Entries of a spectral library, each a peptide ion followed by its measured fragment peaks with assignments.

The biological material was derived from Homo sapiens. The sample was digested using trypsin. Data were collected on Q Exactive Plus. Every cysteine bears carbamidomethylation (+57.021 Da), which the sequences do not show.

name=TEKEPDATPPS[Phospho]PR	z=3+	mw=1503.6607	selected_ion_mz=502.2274
n,mz,rel_int,assignment
1,120.081,186,
2,129.102,334,
3,130.085,81,
4,136.062,726,
5,147.113,117,
6,152.056,1000,
7,155.086,64,
8,175.119,122,y1
9,203.102,165,a2
10,219.116,64,
11,231.097,63,b2
12,240.134,72,
13,268.152,84,y5-H3PO4++
14,272.171,451,y2
15,307.032,57,
16,317.141,309,y5++
17,341.192,171,y3-H3PO4
18,348.069,83,
19,353.192,130,
20,362.108,89,internal PPS[Phospho]
21,387.704,101,
22,407.208,61,
23,420.242,61,
24,436.213,126,
25,438.245,481,y4-H3PO4
26,439.167,85,y3
27,453.215,80,
28,470.226,85,b4-H2O
29,488.234,85,b4
30,505.289,119,
31,517.296,115,
32,523.253,99,
33,535.298,377,y5-H3PO4
34,536.221,87,y4
35,541.259,113,
36,624.298,60,
37,629.302,139,
38,633.273,302,y5
39,636.353,99,
40,771.350,103,b7
//
Confidence in the match: secure